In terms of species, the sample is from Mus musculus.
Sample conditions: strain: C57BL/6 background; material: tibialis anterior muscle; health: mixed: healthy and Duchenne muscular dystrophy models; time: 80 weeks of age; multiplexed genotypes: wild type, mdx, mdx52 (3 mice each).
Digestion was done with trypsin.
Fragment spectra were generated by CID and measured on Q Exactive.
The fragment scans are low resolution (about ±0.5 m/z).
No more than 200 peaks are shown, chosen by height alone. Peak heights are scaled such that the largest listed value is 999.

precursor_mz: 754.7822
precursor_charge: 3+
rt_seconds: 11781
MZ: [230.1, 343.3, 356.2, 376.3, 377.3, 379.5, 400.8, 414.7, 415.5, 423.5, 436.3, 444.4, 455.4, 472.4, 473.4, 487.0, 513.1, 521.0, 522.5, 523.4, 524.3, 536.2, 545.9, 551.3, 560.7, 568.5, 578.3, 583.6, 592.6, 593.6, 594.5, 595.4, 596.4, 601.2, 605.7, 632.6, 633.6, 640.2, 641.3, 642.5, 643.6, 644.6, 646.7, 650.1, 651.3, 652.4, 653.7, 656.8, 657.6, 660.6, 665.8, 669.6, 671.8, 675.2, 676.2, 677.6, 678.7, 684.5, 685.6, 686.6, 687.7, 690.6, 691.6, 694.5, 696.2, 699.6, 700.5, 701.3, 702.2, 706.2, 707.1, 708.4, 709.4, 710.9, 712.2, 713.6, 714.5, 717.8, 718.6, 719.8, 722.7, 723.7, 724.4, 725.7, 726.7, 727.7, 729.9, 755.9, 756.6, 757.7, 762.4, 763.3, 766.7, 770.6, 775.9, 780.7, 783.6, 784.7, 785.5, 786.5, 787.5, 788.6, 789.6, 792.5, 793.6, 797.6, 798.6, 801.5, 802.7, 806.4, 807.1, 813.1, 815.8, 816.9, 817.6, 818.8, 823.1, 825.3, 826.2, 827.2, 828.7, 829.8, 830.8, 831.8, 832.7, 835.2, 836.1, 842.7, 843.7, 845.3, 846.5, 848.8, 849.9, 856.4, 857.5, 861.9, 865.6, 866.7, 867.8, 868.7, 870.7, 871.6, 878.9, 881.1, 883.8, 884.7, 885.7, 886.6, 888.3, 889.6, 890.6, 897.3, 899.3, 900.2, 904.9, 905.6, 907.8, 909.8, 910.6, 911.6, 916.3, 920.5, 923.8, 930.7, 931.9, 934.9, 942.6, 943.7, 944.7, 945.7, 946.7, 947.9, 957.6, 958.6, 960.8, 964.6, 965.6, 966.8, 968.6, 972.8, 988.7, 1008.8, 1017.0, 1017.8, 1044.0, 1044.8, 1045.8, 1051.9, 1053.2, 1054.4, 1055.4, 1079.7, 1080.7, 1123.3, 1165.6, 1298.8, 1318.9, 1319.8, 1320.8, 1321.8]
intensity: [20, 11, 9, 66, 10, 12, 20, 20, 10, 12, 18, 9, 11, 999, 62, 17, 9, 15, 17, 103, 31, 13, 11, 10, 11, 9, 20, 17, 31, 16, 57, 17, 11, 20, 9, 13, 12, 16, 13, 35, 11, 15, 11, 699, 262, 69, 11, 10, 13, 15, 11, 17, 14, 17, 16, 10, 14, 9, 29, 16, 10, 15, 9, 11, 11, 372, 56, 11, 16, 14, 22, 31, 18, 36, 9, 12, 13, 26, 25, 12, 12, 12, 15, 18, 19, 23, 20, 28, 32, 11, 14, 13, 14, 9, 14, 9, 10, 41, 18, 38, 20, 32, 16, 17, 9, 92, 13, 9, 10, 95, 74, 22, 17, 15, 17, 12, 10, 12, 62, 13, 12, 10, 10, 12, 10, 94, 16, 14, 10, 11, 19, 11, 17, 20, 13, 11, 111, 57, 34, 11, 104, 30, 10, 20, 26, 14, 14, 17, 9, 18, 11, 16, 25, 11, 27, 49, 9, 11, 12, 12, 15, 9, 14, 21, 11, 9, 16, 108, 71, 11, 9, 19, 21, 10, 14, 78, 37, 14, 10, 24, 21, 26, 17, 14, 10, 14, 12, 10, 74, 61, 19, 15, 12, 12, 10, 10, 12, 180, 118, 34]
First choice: (tmt)-LK(tmt)GADPE(me)DVITGAFK(tmt)
Probability correct: 0.85
Modified residues: a TMT 6/10/11-plex tag on the N-terminus, a TMT 6/10/11-plex tag on K2, methylation on E7 and a TMT 6/10/11-plex tag on K15
Error: +0.4 ppm
Intensity explained: 51%
Bonds covered: 8 of 14
Peaks accounted for: y1 = 376.3 | y1 isotope = 377.3 | b5²⁺ = 472.4 | y2 = 523.4 | y2 isotope = 524.3 | b7²⁺ = 592.6 | y3 = 594.5 | y3 isotope = 595.4 | b8²⁺ = 650.1 | b9²⁺ = 699.6 | b11-H2O²⁺ = 797.6 | b11²⁺ = 806.4 | b12²⁺ = 835.2 | y6 = 865.6 | y6 isotope = 866.7 | b13²⁺ = 870.7 | b5 = 943.7 | b5 isotope = 944.7 | y7 = 964.6 | y7 isotope = 965.6 | y10 = 1319.8 | y10 isotope = 1320.8